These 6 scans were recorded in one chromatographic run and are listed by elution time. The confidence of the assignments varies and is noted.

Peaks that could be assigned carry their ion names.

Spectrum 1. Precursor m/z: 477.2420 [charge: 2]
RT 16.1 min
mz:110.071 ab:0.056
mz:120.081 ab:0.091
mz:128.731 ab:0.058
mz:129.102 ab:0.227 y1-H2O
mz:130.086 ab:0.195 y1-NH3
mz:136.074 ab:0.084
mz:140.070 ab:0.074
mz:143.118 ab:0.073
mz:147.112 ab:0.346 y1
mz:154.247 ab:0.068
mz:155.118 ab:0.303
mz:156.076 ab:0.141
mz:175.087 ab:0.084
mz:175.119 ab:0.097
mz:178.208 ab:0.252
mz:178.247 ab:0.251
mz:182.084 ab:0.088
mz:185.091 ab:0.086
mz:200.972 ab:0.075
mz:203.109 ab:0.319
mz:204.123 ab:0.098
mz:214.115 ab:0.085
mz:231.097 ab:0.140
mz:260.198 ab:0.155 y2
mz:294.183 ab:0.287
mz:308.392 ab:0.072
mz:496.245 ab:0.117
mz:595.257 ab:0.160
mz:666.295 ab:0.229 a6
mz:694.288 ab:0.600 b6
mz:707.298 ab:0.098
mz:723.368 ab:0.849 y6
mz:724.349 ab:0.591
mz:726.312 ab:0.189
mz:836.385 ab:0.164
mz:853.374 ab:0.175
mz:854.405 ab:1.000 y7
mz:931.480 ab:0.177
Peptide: VMNTPEIK, carrying a sodium ion in place of a proton (+21.982 Da) at an undetermined site
P(correct): 0.90
Next best: none
From protein: PrxR (A0A0A7U1B7); Position in protein: 92-99

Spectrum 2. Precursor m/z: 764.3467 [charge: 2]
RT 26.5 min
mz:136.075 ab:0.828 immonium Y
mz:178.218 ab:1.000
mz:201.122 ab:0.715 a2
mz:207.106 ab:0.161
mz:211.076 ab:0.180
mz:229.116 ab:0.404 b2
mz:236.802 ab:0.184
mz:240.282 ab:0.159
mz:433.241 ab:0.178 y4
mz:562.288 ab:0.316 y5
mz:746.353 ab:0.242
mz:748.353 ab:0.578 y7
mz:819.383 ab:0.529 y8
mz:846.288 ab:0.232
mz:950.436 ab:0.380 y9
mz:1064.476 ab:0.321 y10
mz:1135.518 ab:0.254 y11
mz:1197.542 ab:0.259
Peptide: DLYANMAGEENATK isolated at M+1
P(correct): 0.99
Next best: none
Molecular formula: C63H99N17O25S; Intensity explained: 65%; From protein: Uncharacterized protein (I4F81_010937, A0ACC3CED5); Position in protein: 157-170

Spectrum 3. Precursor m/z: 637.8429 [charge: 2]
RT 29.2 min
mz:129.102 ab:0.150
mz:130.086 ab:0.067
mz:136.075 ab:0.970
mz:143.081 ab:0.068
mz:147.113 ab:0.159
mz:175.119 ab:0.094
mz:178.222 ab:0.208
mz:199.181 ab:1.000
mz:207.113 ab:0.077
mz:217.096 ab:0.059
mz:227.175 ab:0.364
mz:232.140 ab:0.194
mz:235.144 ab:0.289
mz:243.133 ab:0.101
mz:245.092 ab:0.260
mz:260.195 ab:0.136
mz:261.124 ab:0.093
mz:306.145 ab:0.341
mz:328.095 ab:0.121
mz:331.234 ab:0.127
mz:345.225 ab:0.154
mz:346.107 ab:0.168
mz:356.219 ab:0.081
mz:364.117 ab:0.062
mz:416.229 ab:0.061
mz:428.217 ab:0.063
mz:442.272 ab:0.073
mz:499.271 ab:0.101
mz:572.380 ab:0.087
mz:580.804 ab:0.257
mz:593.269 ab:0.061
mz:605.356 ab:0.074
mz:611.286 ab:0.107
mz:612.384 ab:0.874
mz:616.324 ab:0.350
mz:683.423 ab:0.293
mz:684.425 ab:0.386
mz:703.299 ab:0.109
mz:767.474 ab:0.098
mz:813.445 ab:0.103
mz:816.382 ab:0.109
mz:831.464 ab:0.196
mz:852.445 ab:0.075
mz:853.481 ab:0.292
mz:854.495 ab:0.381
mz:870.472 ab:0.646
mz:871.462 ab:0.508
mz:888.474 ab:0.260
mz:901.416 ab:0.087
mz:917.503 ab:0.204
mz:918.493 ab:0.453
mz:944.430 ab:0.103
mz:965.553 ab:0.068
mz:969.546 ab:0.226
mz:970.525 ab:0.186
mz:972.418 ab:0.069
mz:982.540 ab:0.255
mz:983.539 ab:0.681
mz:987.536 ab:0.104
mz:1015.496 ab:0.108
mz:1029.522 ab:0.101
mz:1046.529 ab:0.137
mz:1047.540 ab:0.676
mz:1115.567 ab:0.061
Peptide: no peptide assigned

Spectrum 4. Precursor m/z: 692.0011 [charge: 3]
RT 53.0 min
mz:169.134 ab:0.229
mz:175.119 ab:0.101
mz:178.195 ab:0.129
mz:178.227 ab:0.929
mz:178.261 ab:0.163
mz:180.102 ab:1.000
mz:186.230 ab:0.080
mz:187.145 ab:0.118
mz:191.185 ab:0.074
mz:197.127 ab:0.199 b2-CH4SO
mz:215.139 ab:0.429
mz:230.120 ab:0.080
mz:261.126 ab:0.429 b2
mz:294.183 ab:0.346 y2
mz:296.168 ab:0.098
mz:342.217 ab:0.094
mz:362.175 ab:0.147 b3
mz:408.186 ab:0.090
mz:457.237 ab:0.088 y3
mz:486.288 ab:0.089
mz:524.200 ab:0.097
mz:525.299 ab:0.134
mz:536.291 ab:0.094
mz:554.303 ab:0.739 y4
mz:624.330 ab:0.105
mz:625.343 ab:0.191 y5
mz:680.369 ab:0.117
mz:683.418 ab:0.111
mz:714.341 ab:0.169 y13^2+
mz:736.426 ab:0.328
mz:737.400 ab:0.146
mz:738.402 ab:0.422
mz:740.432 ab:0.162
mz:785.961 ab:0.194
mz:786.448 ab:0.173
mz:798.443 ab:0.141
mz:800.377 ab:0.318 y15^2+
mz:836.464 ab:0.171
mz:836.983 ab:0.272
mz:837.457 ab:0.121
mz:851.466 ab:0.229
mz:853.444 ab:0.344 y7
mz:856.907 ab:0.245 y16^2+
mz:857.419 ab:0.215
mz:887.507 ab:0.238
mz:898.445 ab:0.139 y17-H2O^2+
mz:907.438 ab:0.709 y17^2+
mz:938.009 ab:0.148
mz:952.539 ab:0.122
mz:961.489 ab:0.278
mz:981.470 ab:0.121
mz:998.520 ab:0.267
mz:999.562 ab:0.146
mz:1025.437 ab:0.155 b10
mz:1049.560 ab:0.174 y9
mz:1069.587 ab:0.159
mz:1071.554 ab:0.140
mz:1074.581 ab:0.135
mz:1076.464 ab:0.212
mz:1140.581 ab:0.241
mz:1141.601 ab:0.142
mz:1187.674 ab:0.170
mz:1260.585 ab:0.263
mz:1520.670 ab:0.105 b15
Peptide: LM[Oxidation]TLGDDGPSPVDIAPYFK + a sodium ion in place of a proton (+21.982 Da) (site open)
P(correct): 0.90
Next best: none
From protein: PrxR (A0A0A7U1B7); Position in protein: 16-34

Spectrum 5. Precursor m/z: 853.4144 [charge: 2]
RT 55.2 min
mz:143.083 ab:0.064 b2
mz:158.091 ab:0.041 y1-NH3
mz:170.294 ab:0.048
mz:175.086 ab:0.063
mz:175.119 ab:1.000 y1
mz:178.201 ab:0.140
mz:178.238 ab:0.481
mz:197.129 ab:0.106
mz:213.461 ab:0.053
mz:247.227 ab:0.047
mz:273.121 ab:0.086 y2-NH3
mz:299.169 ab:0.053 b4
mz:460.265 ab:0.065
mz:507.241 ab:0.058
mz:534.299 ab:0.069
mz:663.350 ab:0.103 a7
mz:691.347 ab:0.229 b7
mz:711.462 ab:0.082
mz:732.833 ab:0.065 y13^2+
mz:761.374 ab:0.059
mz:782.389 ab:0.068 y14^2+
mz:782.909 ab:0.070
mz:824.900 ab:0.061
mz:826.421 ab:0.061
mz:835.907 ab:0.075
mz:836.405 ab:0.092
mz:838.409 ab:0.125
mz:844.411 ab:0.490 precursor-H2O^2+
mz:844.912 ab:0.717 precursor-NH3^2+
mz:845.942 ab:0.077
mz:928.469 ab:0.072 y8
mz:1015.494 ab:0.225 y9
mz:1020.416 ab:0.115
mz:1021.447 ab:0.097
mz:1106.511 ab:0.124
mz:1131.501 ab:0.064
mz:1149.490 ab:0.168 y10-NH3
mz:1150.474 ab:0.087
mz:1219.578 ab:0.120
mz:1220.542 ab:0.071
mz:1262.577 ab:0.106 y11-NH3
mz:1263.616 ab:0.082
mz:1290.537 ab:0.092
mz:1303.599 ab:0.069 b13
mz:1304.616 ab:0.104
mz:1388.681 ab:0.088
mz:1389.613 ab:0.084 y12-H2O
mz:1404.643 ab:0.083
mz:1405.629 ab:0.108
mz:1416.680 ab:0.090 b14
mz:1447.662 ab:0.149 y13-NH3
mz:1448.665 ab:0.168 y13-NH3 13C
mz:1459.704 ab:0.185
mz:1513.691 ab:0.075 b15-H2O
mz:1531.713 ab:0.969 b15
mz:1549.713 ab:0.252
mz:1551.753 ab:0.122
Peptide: AAVGQIESFFSSGLDR with a sodium ion in place of a proton (+21.982 Da); the site is not settled
P(correct): 0.90
Next best: none
From protein: Allophycocyanin beta 18 subunit (apcF, M9PQW0); Position in protein: 22-37

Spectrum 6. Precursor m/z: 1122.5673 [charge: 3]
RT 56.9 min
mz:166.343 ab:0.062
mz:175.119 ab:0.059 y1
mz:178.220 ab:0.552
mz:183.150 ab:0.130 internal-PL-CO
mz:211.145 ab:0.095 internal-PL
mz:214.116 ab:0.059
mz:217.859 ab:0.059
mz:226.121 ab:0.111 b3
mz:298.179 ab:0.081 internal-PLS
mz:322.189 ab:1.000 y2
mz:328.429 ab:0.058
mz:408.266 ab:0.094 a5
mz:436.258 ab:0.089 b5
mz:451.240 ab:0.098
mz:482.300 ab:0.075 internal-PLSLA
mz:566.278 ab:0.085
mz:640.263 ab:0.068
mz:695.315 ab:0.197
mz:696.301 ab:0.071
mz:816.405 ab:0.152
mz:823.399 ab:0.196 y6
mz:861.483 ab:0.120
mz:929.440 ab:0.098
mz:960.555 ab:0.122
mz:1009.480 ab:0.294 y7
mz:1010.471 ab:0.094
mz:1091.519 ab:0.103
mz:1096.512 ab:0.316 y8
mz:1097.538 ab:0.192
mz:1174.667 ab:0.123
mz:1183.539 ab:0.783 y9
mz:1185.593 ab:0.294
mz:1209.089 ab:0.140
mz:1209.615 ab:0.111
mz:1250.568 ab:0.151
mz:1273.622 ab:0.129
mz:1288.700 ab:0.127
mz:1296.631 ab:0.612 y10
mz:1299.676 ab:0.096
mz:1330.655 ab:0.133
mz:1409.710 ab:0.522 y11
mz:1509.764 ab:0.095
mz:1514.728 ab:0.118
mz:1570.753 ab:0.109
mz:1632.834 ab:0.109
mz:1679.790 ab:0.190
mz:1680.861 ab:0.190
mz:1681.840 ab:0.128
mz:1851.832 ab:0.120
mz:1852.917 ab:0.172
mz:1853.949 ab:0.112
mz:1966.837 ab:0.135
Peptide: GPAPLSLALEHVNVDGDGNVLLSSWKEEDFR isolated at M+1
P(correct): 0.55
Next best: GPAPLSLALEHVN[Deamidated]VDGDGNVLLSSWKEEDFR (0.15); GPAPLSLALEHVNVDGDGN[Deamidated]VLLSSWKEEDFR (0.10)

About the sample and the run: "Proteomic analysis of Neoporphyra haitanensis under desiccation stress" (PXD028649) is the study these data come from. Species of origin: Pyropia haitanensis. Sample details: material: thalli; treatment: hydrated (control). Protein digestion was performed with trypsin. The mass spectrometer used was Orbitrap Fusion Lumos, with HCD as the fragmentation method.